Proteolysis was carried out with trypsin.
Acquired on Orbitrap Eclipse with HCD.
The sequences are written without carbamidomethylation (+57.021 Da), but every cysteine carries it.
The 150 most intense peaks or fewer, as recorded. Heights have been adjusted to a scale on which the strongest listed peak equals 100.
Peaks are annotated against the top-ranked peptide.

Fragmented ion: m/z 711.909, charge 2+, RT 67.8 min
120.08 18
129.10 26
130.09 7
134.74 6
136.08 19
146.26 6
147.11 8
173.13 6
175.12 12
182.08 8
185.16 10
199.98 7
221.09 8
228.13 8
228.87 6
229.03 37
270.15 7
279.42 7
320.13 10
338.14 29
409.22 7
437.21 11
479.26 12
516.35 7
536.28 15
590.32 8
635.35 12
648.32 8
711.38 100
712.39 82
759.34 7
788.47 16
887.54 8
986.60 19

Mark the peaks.
147.11 y_1, 479.26 y_4, 788.47 y_7, 887.54 y_8, 986.60 y_9, 338.14 b_3, 437.21 b_4, 536.28 b_5, 635.35 b_6, 129.10 y_1-18, 130.09 y_1-17, 320.13 b_3-18, 409.22 a_4, 120.08 immonium F

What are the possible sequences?
1. AEHVVVPIVAFNK, 0.99